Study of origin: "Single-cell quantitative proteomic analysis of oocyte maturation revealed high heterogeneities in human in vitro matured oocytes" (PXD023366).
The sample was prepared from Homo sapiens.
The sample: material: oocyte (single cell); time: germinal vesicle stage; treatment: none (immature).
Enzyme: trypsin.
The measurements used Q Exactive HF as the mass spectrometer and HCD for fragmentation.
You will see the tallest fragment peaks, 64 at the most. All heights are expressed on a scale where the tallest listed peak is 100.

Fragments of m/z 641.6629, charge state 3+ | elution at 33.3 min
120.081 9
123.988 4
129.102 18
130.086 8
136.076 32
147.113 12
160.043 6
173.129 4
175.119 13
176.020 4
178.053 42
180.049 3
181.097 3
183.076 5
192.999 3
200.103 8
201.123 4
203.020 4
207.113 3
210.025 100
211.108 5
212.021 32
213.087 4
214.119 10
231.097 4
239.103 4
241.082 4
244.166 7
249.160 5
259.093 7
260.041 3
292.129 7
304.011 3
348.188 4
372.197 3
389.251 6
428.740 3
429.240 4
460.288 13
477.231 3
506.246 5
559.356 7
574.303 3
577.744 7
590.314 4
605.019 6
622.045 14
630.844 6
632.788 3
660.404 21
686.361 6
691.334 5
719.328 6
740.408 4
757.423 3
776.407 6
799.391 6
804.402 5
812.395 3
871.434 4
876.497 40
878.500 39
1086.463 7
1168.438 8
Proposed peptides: {"EEIYQLNSDKIIESNK": "99%"}
Elemental formula: C83H135N21O31 | Theoretical neutral mass: 1921.9633 Da | Precursor mass error: +1.9 ppm | Bonds covered: 8 of 15 | Protein: Alpha-methylacyl-CoA racemase (AMACR, Q9UHK6) | Protein positions: 362-377 | Observed mass: 1921.967 Da | Order taken from the database: Y4-Q5, N7-I11, S14-N15
What each peak is: y1 at 147.113, y3 at 348.188, y4 at 477.231, y5 at 590.314, y10^2 at 574.303, y11^2 at 630.844, y13^2 at 776.407, b2 at 259.093, y1-H2O at 129.102, y1-NH3 at 130.086, b2-H2O at 241.082, a2 at 231.097, Y immonium at 136.076